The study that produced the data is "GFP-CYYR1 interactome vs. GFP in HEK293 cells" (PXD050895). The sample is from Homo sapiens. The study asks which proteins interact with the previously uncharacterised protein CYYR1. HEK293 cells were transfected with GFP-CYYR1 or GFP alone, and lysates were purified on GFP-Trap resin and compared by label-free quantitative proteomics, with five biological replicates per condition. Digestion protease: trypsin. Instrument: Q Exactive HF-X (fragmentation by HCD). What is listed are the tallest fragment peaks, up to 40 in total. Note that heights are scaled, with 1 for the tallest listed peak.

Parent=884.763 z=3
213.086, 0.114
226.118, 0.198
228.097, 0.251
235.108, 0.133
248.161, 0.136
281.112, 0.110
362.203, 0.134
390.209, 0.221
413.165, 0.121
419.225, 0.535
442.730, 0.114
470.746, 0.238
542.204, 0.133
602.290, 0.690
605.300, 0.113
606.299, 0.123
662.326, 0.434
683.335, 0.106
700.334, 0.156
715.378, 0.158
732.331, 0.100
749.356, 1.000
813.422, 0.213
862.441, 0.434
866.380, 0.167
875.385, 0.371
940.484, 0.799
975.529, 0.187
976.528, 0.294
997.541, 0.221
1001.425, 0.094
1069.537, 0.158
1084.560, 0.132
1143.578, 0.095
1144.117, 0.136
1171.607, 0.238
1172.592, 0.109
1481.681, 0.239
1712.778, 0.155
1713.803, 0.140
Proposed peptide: SGRNDGLLALSSPDAEEPQLPDGTGR
Chance of being right: 90%
Lower-ranked matches: nothing close
Molecular formula: C109H178N34O43
Calculated monoisotopic mass: 2651.2787 Da
Cleavages seen: 11 of 25
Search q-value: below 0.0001
Source protein: Isoform 5 of Protein transport protein Sec16A (SEC16A, O15027-5)
Measured neutral mass: 2651.267 Da
Order not shown by the fragments: S1-L7, P13-E16, P18-Q19, P21-D22, G23-R26
Marked peaks:
213.09  internal PD
226.12  internal PQ
390.21  y4
413.17  internal PDAE
442.73  b9 2+
470.75  y9 2+
602.29  y6
683.34  b14-H2O 2+
700.33  b7
715.38  y7
732.33  y14-H2O 2+
813.42  b8
940.48  y9
997.54  b10
1069.54  y10
1084.56  b11
1171.61  b12
1481.68  y14